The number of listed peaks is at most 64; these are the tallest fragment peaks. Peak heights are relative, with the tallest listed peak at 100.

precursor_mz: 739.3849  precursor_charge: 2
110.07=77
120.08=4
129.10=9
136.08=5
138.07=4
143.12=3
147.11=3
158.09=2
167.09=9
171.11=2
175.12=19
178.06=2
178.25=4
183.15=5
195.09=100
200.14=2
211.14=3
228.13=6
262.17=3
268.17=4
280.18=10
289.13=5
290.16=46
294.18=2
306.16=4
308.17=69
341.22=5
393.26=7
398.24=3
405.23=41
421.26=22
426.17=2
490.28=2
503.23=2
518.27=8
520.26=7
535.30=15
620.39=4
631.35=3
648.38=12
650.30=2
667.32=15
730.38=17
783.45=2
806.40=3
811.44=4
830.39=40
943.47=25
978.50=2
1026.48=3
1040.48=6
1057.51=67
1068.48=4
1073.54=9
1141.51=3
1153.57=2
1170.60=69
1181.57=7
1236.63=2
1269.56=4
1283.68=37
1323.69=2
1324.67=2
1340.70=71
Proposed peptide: HGIINLYFDVMR
Assignment confidence: 99%
Also possible: none
Modified residues: none | Elemental formula: C68H104N18O17S | Precursor error: +0.3 ppm | Cleavages seen: 11 of 11 | From protein: Uncharacterized protein (CUB97_09355, A0A2M8MBF3) | Position in protein: 289-300 | Taxon: Prevotella intermedia | Residues the ladder does not order: none
Marked peaks:
110.07=77 <imm. H>
120.08=4 <imm. F>
129.10=9 <none>
136.08=5 <imm. Y>
138.07=4 <none>
143.12=3 <internal-GI-CO>
147.11=3 <none>
158.09=2 <y1-NH3>
167.09=9 <a2>
171.11=2 <internal-GI>
175.12=19 <y1>
178.06=2 <none>
178.25=4 <none>
183.15=5 <none>
195.09=100 <b2>
200.14=2 <internal-IN-CO>
211.14=3 <none>
228.13=6 <internal-IN>
262.17=3 <none>
268.17=4 <none>
280.18=10 <a3>
289.13=5 <y2-NH3>
290.16=46 <b3-H2O>
294.18=2 <none>
306.16=4 <y2>
308.17=69 <b3>
341.22=5 <internal-IIN>
393.26=7 <a4>
398.24=3 <internal-GIIN>
405.23=41 <y3>
421.26=22 <b4>
426.17=2 <internal-YFD>
490.28=2 <none>
503.23=2 <y4-NH3>
518.27=8 <b5-NH3>
520.26=7 <y4>
535.30=15 <b5>
620.39=4 <a6>
631.35=3 <b6-NH3>
648.38=12 <b6>
650.30=2 <y5-NH3>
667.32=15 <y5>
730.38=17 <p-H2O²⁺>
783.45=2 <a7>
806.40=3 <none>
811.44=4 <b7>
830.39=40 <y6>
943.47=25 <y7>
978.50=2 <none>
1026.48=3 <none>
1040.48=6 <y8-NH3>
1057.51=67 <y8>
1068.48=4 <none>
1073.54=9 <b9>
1141.51=3 <none>
1153.57=2 <y9-NH3>
1170.60=69 <y9>
1181.57=7 <none>
1236.63=2 <none>
1269.56=4 <none>
1283.68=37 <y10>
1323.69=2 <y11-NH3>
1324.67=2 <none>
1340.70=71 <y11>

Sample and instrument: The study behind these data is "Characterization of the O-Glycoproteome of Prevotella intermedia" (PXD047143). Origin (species): Prevotella intermedia ATCC 25611 = DSM 20706. Recorded for this sample: strain: ATCC 25611. Proteolysis: trypsin. The data come from Orbitrap Fusion Lumos.